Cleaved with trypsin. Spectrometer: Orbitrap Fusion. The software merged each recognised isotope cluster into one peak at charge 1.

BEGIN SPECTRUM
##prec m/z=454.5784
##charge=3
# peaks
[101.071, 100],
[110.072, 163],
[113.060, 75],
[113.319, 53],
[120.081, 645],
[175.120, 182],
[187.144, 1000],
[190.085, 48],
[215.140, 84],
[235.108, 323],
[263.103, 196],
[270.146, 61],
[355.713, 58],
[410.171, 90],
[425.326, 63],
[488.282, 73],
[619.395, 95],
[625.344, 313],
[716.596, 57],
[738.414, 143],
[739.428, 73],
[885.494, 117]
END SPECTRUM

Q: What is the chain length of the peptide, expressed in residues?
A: Residues: 11.

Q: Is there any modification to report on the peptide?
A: None.

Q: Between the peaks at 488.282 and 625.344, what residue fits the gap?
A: gap=137.062; residue=histidine (H); residue mass=137.059

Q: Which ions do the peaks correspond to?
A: {"immonium H": 110.072, "immonium F": 120.081, "y1": 175.120, "a2": 187.144, "b2": 215.140, "internal-DF-CO": 235.108, "internal-DF": 263.103, "internal-DFF": 410.171, "y4": 488.282, "y5": 625.344, "y7": 885.494}

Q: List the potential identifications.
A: {"TLDFFLHEALR": "secure"}